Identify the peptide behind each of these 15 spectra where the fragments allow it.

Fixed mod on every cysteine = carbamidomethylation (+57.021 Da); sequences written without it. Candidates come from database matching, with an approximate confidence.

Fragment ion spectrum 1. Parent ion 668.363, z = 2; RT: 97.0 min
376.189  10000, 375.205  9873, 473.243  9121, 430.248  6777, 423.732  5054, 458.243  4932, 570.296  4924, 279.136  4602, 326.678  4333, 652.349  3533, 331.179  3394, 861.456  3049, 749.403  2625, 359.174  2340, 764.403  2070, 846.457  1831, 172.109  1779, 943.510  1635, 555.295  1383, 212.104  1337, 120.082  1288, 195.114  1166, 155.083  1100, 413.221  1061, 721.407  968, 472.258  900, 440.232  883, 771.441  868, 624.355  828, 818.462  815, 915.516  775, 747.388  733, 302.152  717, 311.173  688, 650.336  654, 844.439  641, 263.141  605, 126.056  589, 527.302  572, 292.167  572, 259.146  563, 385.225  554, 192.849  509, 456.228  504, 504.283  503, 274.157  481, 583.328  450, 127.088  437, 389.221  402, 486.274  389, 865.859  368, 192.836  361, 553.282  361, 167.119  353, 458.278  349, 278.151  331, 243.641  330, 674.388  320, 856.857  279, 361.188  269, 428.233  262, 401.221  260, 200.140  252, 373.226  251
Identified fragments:
mz,ion
361.19,y3
458.24,y4
555.30,y5
652.35,y6
326.68,y6^2
749.40,y7
375.21,y7^2
846.46,y8
423.73,y8^2
943.51,y9
472.26,y9^2
440.23,y4-H2O
127.09,internal PG-CO
155.08,internal PG
167.12,internal PP-CO
195.11,internal PP
292.17,internal PPP
389.22,internal PPPP
486.27,internal PPPPP
583.33,internal PPPPPP
Peptide call: (+42.01)-PRPPPPPPPGER (highly likely)
Taxon: Homo sapiens
Observed mass: 1334.711 Da

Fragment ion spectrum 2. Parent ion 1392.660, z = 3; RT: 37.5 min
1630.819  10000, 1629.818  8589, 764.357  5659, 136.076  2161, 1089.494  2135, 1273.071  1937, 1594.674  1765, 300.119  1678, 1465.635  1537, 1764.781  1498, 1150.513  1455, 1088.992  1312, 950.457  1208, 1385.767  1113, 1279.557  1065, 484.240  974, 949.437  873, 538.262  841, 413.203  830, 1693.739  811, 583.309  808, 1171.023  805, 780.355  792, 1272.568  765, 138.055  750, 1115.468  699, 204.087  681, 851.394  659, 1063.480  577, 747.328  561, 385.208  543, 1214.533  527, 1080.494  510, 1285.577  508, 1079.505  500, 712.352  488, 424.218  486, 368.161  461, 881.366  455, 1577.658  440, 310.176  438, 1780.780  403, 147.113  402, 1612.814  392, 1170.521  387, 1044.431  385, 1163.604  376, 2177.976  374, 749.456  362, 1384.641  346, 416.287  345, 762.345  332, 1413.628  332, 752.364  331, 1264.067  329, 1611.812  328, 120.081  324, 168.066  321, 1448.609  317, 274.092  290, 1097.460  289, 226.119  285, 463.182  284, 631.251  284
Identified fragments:
mz,ion
147.11,y1
310.18,y2
424.22,y3
538.26,y4
764.36,y6
949.44,y8
1063.48,y9
1150.51,y10
1279.56,y11
1465.64,y12
1594.67,y13
1693.74,y14
1764.78,y15
1088.99,y19^2
1170.52,y20^2
1272.57,y22^2
747.33,y6-NH3
1448.61,y12-NH3
1577.66,y13-NH3
1264.07,y22-NH3^2
300.12,internal PSD
368.16,internal GFY
413.20,internal PSDI
463.18,internal YPSD
484.24,internal PSDIA
583.31,internal PSDIAV
120.08,imm F
136.08,imm Y
1089.49,y19^2 M+1
1171.02,y20^2 M+1
1273.07,y22^2 M+1
Peptide call: EMTKNQVSLTCLVKGFYPSDIAVEWESNGQPENNYK (highly likely)
Taxon: Homo sapiens
Observed mass: 4174.958 Da

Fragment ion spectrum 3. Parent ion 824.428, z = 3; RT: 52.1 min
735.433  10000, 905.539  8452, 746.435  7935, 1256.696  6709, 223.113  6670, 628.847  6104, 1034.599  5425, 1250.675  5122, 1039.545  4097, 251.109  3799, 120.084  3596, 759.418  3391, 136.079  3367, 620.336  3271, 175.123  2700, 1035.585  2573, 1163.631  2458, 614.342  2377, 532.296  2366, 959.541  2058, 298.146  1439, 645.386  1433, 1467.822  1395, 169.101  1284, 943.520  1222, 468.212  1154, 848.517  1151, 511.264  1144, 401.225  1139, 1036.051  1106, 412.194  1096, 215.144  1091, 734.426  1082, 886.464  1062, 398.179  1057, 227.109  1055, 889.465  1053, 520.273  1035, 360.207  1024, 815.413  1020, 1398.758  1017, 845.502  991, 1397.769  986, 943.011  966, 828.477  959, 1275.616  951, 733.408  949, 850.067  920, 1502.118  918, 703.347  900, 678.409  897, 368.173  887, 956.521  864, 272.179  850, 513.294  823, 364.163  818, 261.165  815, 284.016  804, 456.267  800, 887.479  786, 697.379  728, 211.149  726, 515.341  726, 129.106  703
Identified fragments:
mz,ion
456.27,b8^2
815.41,y14-H2O^2
Peptide call: (+43.01)-AQNLLLKSYFSEEGIGYNIIR (about even); GELTGEVRMPSGKTARPNITDNK (less likely)
Observed mass: 2470.262 Da

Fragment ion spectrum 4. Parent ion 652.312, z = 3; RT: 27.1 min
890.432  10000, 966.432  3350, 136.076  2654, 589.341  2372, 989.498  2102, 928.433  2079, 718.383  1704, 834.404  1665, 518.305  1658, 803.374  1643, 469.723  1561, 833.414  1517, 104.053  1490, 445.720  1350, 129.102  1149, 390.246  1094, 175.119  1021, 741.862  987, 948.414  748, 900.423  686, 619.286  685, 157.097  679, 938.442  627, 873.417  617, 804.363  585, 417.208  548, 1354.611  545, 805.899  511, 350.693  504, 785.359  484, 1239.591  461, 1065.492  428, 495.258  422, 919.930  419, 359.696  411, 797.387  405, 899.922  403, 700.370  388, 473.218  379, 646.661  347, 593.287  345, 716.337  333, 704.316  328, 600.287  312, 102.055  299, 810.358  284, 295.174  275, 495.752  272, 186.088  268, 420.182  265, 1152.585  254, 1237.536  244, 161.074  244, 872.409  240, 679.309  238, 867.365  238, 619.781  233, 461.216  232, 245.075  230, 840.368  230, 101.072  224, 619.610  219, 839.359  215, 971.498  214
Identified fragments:
mz,ion
175.12,y1
390.25,y3
518.31,y4
589.34,y5
295.17,y5^2
718.38,y6
359.70,y6^2
833.41,y7
417.21,y7^2
890.43,y8
445.72,y8^2
989.50,y9
495.26,y9^2
1239.59,y11
1354.61,y12
741.86,y13^2
805.90,y14^2
834.40,y15^2
899.92,y16^2
600.29,y16^3
928.43,y17^2
157.10,b2
473.22,b5
716.34,b7
803.37,b8
966.43,b9
1065.49,b10
619.29,b12^2
700.37,y6-H2O
350.69,y6-H2O^2
971.50,y9-H2O
797.39,y14-NH3^2
919.93,y17-NH3^2
785.36,b8-H2O
948.41,b9-H2O
129.10,a2
938.44,a9
186.09,internal GQ
245.08,internal DE
101.07,imm Q
102.06,imm E
104.05,imm M
136.08,imm Y
900.42,y16^2 M+1
Peptide call: VGMGQKDSYVGDEAQSKR (almost certain)
Observed mass: 1953.914 Da

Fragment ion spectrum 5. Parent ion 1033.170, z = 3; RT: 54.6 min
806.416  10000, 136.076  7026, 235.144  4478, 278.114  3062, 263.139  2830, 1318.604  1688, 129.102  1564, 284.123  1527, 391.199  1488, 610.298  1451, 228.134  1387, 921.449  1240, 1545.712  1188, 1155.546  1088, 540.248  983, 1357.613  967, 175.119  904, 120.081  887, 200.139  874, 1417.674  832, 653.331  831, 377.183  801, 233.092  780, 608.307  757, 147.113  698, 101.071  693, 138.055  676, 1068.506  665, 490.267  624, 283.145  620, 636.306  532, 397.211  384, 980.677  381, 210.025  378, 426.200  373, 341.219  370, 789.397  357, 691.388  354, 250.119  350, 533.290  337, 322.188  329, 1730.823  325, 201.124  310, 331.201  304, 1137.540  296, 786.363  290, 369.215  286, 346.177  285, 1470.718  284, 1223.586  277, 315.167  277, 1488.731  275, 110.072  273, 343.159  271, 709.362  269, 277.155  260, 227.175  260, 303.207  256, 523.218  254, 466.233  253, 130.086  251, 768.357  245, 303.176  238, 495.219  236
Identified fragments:
mz,ion
175.12,y1
303.18,y2
466.23,y3
610.30,y5
709.36,y6
806.42,y7
921.45,y8
1068.51,y9
1155.55,y10
1318.60,y11
1417.67,y12
1488.73,y13
1545.71,y14
1730.82,y16
1137.54,y21^2
263.14,b2
426.20,b3
540.25,b4
653.33,b5
346.18,y6-H2O^2
789.40,y7-NH3
1470.72,y13-H2O
523.22,b4-NH3
636.31,b5-NH3
235.14,a2
200.14,internal NI-CO
227.18,internal II
228.13,internal NI
250.12,internal YN-CO
278.11,internal YN
315.17,internal EGK
341.22,internal NII
343.16,internal GGLD
377.18,internal VYN
391.20,internal YNI
490.27,internal VYNI
101.07,imm Q
120.08,imm F
136.08,imm Y
Peptide call: YVYNIIGGLDEEGKGAVYSFDPVGSYQR at M+1 (highly likely)
Taxon: Homo sapiens
Observed mass: 3096.488 Da (M+1 peak)

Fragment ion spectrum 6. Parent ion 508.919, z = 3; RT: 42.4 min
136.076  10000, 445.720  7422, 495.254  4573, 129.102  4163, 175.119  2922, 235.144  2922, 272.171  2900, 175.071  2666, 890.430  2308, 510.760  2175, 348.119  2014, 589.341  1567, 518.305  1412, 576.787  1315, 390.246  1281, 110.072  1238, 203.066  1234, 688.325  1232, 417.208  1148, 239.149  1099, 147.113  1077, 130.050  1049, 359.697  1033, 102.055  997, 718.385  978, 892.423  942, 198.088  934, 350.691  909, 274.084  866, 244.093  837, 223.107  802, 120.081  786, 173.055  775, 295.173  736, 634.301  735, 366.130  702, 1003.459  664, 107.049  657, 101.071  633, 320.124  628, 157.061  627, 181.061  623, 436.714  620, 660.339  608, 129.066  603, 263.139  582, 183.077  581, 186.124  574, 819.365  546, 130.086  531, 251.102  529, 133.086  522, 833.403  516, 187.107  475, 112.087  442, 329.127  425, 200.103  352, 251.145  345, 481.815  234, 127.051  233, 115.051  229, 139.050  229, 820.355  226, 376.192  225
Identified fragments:
mz,ion
175.12,y1
390.25,y3
518.31,y4
589.34,y5
295.17,y5^2
718.39,y6
359.70,y6^2
833.40,y7
417.21,y7^2
890.43,y8
445.72,y8^2
495.25,y9^2
576.79,y10^2
251.15,y4-NH3^2
350.69,y6-H2O^2
436.71,y8-H2O^2
173.06,internal GD
175.07,internal DS-CO
200.10,internal AQ
203.07,internal DS
223.11,internal SY-CO
235.14,internal YV-CO
251.10,internal SY
263.14,internal YV
348.12,internal DSY-H2O
366.13,internal DSY
101.07,imm Q
102.06,imm E
112.09,imm R-NH3
136.08,imm Y
Peptide call: (+42.01)-KDSYVGDEAQSKR (highly likely)
Observed mass: 1523.735 Da

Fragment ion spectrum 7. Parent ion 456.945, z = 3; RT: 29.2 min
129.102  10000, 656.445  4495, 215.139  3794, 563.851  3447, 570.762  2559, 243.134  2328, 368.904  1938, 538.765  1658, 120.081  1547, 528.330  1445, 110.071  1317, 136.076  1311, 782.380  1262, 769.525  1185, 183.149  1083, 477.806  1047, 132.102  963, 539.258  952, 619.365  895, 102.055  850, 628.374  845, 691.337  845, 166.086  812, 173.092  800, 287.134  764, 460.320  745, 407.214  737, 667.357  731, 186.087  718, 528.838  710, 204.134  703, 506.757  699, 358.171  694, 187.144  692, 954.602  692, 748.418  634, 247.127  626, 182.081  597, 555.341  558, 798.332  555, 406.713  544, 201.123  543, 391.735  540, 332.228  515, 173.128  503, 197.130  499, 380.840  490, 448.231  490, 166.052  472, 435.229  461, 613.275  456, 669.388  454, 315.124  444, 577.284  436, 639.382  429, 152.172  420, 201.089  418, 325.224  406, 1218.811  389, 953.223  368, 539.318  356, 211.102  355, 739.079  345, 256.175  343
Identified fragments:
mz,ion
204.13,y2
332.23,y3
460.32,y4
656.45,y6
769.53,y7
954.60,y9
477.81,y9^2
528.33,y10^2
563.85,y11^2
628.37,y12^2
243.13,b2
129.10,y1-H2O
555.34,y11-NH3^2
619.37,y12-H2O^2
215.14,a2
287.13,internal TGQ
325.22,internal PVK
358.17,internal ATGQ
102.06,imm E
Peptide call: LEATGQLPVKKGK (almost certain)
Taxon: Homo sapiens
Observed mass: 1367.813 Da

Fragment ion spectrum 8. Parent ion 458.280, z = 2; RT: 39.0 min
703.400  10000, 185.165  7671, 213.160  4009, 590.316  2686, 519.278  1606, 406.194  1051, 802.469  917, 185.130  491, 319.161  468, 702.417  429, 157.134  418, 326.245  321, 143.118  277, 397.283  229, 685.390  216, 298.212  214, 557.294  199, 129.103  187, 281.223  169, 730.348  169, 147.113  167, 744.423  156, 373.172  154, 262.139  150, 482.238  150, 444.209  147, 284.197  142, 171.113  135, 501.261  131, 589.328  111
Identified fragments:
mz,ion
147.11,y1
262.14,y2
319.16,y3
406.19,y4
519.28,y5
590.32,y6
703.40,y7
802.47,y8
213.16,b2
326.25,b3
397.28,b4
129.10,y1-H2O
685.39,y7-H2O
185.17,a2
157.13,internal IA-CO
185.13,internal IA
284.20,internal VIA
298.21,internal IAL
373.17,internal LSGN(+0.98)
Peptide call: IVIALSGN(+0.98)K (almost certain)
Taxon: Homo sapiens
Observed mass: 914.545 Da

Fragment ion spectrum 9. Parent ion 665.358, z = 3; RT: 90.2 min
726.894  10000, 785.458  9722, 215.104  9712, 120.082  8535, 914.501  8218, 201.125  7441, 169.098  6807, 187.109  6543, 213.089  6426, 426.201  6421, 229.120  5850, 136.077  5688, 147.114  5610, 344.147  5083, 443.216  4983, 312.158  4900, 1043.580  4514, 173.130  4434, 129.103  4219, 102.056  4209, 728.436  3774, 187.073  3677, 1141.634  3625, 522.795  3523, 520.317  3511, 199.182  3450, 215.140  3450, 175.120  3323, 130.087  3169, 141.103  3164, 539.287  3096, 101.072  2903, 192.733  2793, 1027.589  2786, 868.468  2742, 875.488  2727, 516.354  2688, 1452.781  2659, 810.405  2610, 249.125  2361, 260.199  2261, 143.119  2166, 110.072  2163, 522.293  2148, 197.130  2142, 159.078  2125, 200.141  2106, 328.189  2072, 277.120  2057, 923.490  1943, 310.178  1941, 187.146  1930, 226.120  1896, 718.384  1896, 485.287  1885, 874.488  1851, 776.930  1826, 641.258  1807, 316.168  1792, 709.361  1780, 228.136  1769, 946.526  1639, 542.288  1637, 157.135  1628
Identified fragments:
mz,ion
516.35,y5
728.44,y7
785.46,y8
914.50,y9
1027.59,y10
1141.63,y11
1452.78,y14
726.89,y14^2
215.10,b2
328.19,b3
443.22,b4
542.29,b5
718.38,y14-NH3^2
310.18,b3-H2O
187.11,a2
312.16,internal DVP
344.15,internal DID
426.20,internal PDVN
539.29,internal PDVNI
102.06,imm E
Peptide call: VDIDVPDVNIEGPDAKLKG (almost certain)
Taxon: Homo sapiens
Observed mass: 1993.052 Da

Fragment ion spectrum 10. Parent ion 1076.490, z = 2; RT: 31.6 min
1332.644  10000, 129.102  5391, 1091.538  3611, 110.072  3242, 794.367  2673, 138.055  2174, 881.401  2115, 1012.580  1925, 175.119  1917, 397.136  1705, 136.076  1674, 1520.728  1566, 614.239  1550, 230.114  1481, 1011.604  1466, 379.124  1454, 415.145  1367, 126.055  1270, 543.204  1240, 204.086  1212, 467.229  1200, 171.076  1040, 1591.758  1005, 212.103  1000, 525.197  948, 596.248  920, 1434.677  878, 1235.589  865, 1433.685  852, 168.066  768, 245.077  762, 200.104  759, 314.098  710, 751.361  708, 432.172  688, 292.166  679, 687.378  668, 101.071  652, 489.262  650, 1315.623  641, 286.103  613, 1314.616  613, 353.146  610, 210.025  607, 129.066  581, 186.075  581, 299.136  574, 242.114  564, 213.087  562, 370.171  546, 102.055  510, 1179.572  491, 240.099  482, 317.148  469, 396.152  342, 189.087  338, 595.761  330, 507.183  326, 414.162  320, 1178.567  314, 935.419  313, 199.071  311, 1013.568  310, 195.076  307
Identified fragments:
mz,ion
175.12,y1
467.23,y3
794.37,y6
881.40,y7
1091.54,y9
1178.57,y10
1235.59,y11
1332.64,y12
1433.69,y13
1520.73,y14
1591.76,y15
245.08,b2
1315.62,y12-NH3
314.10,b3-H2O
415.15,b4-H2O
543.20,b5-H2O
614.24,b6-H2O
102.06,a1
171.08,internal ST-H2O
189.09,internal ST
200.10,internal QA
212.10,internal TQ-H2O
230.11,internal TQ
242.11,internal PGS
299.14,internal STQ-H2O
317.15,internal STQ
432.17,internal DSTQ
101.07,imm Q
136.08,imm Y
1434.68,y13 M+1
Peptide call: Q(+0.98)DSTQASTPGSPLSPTEYER (about even); QDSTQ(+0.98)ASTPGSPLSPTEYER (less likely); QDSTQASTPGSPLSPTEYER at M+1 (less likely)
Taxon: Homo sapiens
Observed mass: 2150.965 Da

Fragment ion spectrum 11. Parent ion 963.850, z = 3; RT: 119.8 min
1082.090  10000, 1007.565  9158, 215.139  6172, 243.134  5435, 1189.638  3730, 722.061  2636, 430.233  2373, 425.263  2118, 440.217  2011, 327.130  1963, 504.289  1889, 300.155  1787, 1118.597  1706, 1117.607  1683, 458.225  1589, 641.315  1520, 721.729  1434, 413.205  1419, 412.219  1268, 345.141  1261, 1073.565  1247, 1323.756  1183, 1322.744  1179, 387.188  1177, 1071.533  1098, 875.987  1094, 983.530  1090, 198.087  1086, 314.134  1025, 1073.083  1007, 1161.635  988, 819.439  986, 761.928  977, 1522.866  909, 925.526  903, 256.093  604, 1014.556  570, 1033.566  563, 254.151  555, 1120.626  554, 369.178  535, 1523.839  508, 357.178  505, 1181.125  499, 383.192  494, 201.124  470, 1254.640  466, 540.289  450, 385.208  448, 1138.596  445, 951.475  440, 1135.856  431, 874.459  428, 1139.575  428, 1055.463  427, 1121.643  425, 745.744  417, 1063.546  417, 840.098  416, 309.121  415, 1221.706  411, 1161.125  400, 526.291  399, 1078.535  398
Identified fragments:
mz,ion
425.26,y3
540.29,y4
1007.57,y8
504.29,y8^2
1221.71,y10
1322.74,y11
1522.87,y13
761.93,y13^2
819.44,y14^2
875.99,y15^2
925.53,y16^2
1033.57,y18^2
1082.09,y19^2
1117.61,y20^2
1161.13,y21^2
1189.64,y22^2
1073.08,y19-H2O^2
1073.57,y19-NH3^2
1181.13,y22-NH3^2
201.12,internal SL
215.14,internal LT
243.13,internal LE
300.16,internal LEG
314.13,internal PTD
345.14,internal EGSA
357.18,internal SAPT
387.19,internal LEGS
413.21,internal PTDV
526.29,internal PTDVL
641.32,internal PTDVLD
1161.64,y21^2 M+1
1323.76,y11 M+1
Peptide call: (+42.01)-VKLEGSAPTDVLDSLTTIPELKDHLR (highly likely)
Taxon: Homo sapiens
Observed mass: 2888.528 Da

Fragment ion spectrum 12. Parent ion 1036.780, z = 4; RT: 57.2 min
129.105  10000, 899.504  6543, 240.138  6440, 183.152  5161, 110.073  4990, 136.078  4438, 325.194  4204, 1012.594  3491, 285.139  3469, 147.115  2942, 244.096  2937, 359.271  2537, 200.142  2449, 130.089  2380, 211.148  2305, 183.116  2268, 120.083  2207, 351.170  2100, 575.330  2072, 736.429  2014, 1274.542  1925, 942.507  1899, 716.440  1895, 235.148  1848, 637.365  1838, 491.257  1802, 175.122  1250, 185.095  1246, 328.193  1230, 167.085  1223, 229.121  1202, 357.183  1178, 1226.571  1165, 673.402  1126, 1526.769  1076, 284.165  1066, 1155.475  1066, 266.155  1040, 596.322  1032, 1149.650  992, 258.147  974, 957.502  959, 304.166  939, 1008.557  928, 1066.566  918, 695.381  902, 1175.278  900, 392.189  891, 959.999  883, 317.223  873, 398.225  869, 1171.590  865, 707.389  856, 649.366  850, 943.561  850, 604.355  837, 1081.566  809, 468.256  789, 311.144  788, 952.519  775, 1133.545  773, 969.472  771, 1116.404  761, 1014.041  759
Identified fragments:
mz,ion
147.12,y1
359.27,y3
637.37,y5
736.43,y6
899.50,y7
1012.59,y8
1149.65,y9
575.33,y9^2
1526.77,y12
110.07,b2^3
129.11,y1-H2O
130.09,y1-NH3
266.16,internal PSV-H2O
284.17,internal PSV
328.19,internal DLV
357.18,internal QVE
392.19,internal YDL
398.23,internal FHI
491.26,internal VYDL
707.39,internal PSVYFI
120.08,imm F
136.08,imm Y
Peptide call: (+43.01)-KRTGMVIHQVEAKPSVYFIKFDDDFHIYVYDLVK (about even)
Observed mass: 4143.091 Da

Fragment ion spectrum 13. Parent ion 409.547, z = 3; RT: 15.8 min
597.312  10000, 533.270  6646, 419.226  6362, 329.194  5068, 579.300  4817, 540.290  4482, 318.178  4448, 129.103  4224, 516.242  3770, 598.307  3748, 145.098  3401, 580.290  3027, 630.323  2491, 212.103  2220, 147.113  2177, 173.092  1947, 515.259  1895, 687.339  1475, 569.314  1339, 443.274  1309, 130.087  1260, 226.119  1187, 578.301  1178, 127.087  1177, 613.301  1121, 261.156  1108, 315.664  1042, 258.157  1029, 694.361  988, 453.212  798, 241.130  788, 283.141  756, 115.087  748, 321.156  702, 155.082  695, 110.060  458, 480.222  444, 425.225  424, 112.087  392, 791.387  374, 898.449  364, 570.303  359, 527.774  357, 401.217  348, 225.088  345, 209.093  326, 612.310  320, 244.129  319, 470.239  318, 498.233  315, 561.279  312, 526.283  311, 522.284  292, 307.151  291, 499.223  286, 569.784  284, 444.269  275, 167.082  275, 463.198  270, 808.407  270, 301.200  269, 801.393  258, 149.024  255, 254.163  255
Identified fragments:
mz,ion
147.11,y1
261.16,y2
318.18,y3
419.23,y4
533.27,y5
630.32,y6
315.66,y6^2
687.34,y7
801.39,y8
527.77,y10^2
578.30,y11^2
173.09,b2
329.19,b3
540.29,b5
597.31,b6
694.36,b7
808.41,b8
129.10,y1-H2O
130.09,y1-NH3
244.13,y2-NH3
401.22,y4-H2O
515.26,y5-H2O
516.24,y5-NH3
612.31,y6-H2O
613.30,y6-NH3
307.15,y6-NH3^2
569.78,y11-NH3^2
155.08,b2-H2O
522.28,b5-H2O
579.30,b6-H2O
580.29,b6-NH3
791.39,b8-NH3
145.10,a2
301.20,a3
569.31,a6
212.10,internal PN
254.16,internal RP
258.16,internal TR
425.23,internal RPNG
480.22,internal PNGPN
112.09,imm R-NH3
Peptide call: ATRPNGPNTGNK (almost certain)
Taxon: Homo sapiens
Observed mass: 1225.619 Da

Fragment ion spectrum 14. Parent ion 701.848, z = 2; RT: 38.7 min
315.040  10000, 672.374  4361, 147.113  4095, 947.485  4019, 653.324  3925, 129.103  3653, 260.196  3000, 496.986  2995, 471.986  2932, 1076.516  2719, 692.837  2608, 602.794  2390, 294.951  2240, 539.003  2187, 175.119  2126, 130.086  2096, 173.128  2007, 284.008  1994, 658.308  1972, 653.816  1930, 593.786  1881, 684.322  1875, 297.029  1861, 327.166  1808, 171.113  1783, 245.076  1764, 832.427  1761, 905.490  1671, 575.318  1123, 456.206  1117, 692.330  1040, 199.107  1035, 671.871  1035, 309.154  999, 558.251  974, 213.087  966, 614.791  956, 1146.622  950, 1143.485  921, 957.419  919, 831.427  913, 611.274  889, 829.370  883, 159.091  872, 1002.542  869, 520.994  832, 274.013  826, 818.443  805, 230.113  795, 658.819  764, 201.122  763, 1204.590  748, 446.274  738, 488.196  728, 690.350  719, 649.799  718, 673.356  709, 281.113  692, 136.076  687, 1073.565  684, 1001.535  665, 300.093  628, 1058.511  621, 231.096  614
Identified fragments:
mz,ion
147.11,y1
260.20,y2
446.27,y3
575.32,y4
690.35,y5
818.44,y6
947.49,y7
1076.52,y8
1204.59,y9
602.79,y9^2
653.32,y10^2
199.11,b2
327.17,b3
456.21,b4
957.42,b8
1143.49,b9
129.10,y1-H2O
130.09,y1-NH3
1058.51,y8-H2O
593.79,y9-H2O^2
309.15,b3-H2O
171.11,a2
692.84,precursor-H2O^2
488.20,internal TQEE
159.09,imm W
Peptide call: PTQEEKDEWIK (almost certain)
Taxon: Homo sapiens
Observed mass: 1401.681 Da

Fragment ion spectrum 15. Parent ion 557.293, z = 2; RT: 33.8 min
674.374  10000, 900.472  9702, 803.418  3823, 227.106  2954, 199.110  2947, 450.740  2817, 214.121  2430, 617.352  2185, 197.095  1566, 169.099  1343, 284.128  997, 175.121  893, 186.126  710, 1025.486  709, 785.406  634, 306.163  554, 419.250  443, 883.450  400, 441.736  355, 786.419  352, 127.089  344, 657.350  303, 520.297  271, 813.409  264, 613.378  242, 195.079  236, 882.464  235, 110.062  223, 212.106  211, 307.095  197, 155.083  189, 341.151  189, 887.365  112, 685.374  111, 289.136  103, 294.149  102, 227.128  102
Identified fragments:
mz,ion
175.12,y1
306.16,y2
419.25,y3
520.30,y4
617.35,y5
674.37,y6
803.42,y7
900.47,y8
450.74,y8^2
214.12,b2
289.14,y2-NH3
657.35,y6-NH3
785.41,y7-H2O
882.46,y8-H2O
883.45,y8-NH3
441.74,y8-H2O^2
197.10,b2-NH3
294.15,b3-NH3
186.13,a2
127.09,internal GP-CO
155.08,internal GP
199.11,internal PT
212.11,internal NP
227.11,internal PE
284.13,internal PEG
341.15,internal NPE
Peptide call: VNPEGPTLMR (almost certain)
Taxon: Homo sapiens
Observed mass: 1112.571 Da

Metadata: The specimen is from Homo sapiens. MS2 fragmentation method: HCD.